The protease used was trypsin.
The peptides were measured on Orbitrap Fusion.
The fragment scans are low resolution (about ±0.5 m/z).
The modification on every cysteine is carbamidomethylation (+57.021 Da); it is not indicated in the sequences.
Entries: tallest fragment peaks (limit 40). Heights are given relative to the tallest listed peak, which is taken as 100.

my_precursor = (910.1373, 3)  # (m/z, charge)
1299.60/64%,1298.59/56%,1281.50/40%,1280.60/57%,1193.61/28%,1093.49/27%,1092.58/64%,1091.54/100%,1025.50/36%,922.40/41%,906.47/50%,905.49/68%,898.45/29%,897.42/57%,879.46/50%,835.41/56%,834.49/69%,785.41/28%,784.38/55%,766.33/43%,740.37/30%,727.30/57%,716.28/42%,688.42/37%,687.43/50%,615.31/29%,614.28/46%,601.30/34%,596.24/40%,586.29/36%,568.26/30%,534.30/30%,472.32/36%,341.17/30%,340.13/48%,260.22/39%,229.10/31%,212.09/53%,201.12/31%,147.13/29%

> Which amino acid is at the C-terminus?
That is lysine (K).

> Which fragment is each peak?
1091.54: y(10), 834.49: y(7), 905.49: y(8), 1092.58: y(10) isotope, 727.30: b(6), 897.42: b(8), 1298.59: b(12), 784.38: b(7), 879.46: b(8)-H2O, 687.43: y(6), 906.47: y(8) isotope, 614.28: b(5), 766.33: b(7)-H2O, 716.28: y(13)++, 596.24: b(5)-H2O, 260.22: y(2), 1025.50: b(9), 472.32: y(4), 229.10: b(2), 201.12: a(2), 147.13: y(1), 898.45: b(8) isotope, 785.41: b(7) isotope

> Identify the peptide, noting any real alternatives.
EVTFHLGIQGSEPNQGEAFSQLVIK
Match confidence: very high

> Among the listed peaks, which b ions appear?
b2, b5, b6, b7, b8, b9 and b12.

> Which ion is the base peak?
mz=1091.54; ion=y(10); description=the last 10 residues (GEAFSQLVIK), charge 1+

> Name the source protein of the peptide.
Peptidase M16C associated (Tery_1179, Q116N7), residues 352 to 376.